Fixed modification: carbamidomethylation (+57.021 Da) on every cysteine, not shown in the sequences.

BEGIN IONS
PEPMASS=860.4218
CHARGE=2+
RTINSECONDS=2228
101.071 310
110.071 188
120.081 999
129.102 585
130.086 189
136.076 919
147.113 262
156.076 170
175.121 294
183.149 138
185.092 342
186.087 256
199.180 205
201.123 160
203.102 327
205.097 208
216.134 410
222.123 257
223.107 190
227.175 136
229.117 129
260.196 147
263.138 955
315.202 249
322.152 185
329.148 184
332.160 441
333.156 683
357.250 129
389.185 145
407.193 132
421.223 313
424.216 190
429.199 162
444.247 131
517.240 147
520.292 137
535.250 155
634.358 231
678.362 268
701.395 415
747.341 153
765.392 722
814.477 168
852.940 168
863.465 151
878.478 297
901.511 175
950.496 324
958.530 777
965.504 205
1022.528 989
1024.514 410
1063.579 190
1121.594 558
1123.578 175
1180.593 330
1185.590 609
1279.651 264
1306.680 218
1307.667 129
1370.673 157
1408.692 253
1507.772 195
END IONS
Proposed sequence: TTFGQYGSISSAVVM(+15.99)R, probability 99%
Mods: oxidation on M15
Calculated monoisotopic mass: 1718.8298 Da
Precursor mass error: -0.4 ppm
Bonds covered: 13 of 15
Neutral mass: 1718.829 Da
Order not shown by the fragments: S11-A12
Explained peaks: 175.121 (y1) | 322.152 (y2) | 421.223 (y3) | 520.292 (y4) | 678.362 (y6) | 765.392 (y7) | 878.478 (y8) | 965.504 (y9) | 1022.528 (y10) | 1185.590 (y11) | 1370.673 (y13) | 203.102 (b2) | 407.193 (b4) | 535.250 (b5) | 701.395 (y7-CH4SO) | 814.477 (y8-CH4SO) | 901.511 (y9-CH4SO) | 958.530 (y10-CH4SO) | 1121.594 (y11-CH4SO) | 1306.680 (y13-CH4SO) | 185.092 (b2-H2O) | 332.160 (b3-H2O) | 389.185 (b4-H2O) | 517.240 (b5-H2O) | 333.156 (int FGQ) | 101.071 (imm(Q)) | 120.081 (imm(F)) | 136.076 (imm(Y))

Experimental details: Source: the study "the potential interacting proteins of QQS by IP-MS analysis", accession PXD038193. The biological source of the sample is Arabidopsis thaliana. Recorded for this sample: material: anthers; time: flower stage 12-15; genotype: wild type; extract: anti-FLAG immunoprecipitation. Protease for the digest: trypsin. Peptides were fragmented with HCD and the spectra were recorded on LTQ.